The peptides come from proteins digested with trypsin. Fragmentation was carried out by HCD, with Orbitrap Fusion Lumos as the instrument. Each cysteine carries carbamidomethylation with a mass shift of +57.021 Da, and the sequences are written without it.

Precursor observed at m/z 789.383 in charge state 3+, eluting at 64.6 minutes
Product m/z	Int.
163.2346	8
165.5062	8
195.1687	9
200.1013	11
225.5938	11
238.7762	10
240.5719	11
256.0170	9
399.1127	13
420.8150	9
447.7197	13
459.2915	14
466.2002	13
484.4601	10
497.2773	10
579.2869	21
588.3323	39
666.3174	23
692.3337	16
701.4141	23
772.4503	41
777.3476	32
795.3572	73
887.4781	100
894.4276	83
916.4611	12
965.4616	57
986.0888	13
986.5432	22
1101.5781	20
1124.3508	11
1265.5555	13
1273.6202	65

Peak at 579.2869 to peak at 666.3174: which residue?
Taking the difference yields 87.0305, in agreement with serine (S), residue mass 87.0320.

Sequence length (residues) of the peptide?
Length: 23 residues.

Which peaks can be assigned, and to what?
459.2915 y4 | 588.3323 y5 +E | 701.4141 y6 +I | 772.4503 y7 +A | 887.4781 y8 +D | 986.5432 y9 +V | 1101.5781 y10 +D | 1273.6202 y12 +GD | 466.2002 b5 | 579.2869 b6 +L | 666.3174 b7 +S | 795.3572 b8 +E | 894.4276 b9 +V | 447.7197 b9 2+ | 965.4616 b10 +A | 1265.5555 b13 +QGD | 692.3337 y13-H2O 2+ | 777.3476 b8-H2O | 200.1013 internal-AQ

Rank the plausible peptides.
* DAAAHLSEVAQGDDVDAIEQAIK, 0.99

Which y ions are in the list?
y4, y5, y6, y7, y8, y9, y10 and y12.

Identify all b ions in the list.
b5, b6, b7, b8, b9, b10 and b13.

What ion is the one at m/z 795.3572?
At m/z 795.3572: b8, corresponding to the first 8 residues (DAAAHLSE), charge 1+.

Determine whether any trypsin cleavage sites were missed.
Zero.